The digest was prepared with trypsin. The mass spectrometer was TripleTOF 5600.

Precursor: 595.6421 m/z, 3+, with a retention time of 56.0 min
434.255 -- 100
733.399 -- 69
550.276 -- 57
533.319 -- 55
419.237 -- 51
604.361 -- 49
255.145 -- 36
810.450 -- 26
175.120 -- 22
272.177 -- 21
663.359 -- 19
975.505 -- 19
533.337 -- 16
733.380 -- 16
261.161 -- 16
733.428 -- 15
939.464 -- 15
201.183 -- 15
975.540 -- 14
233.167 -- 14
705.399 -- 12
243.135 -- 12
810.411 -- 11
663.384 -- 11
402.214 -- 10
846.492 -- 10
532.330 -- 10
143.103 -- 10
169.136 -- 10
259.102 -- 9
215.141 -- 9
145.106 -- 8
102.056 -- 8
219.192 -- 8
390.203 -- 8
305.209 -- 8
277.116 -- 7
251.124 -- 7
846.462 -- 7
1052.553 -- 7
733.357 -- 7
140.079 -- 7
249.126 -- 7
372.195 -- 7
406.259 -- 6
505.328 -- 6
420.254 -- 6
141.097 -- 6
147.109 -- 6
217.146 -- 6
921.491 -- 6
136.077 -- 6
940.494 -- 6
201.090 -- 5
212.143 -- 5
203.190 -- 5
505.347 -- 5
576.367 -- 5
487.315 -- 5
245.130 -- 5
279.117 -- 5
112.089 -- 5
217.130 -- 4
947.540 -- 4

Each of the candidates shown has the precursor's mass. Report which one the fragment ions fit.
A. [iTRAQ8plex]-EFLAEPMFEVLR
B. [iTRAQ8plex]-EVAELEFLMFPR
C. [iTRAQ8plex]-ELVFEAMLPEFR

[iTRAQ8plex]-EVAELEFLMFPR (B).

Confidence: firm, 99%
Ion assignments: 175.12: y1 | 245.13: int(LM) | 255.15: y2-NH3 | 272.18: y2 | 277.12: int(EF) | 305.21: tag ion | 390.20: int(LEF) | 402.21: y3-NH3 | 406.26: a1 | 419.24: y3 | 434.26: b1 | 505.33: a2 | 533.32: b2 | 550.28: y4 | 576.37: a3 | 604.36: b3 | 663.36: y5 | 733.40: b4 | 846.49: b5 | 939.46: y7 | 975.54: b6 | 1052.55: y8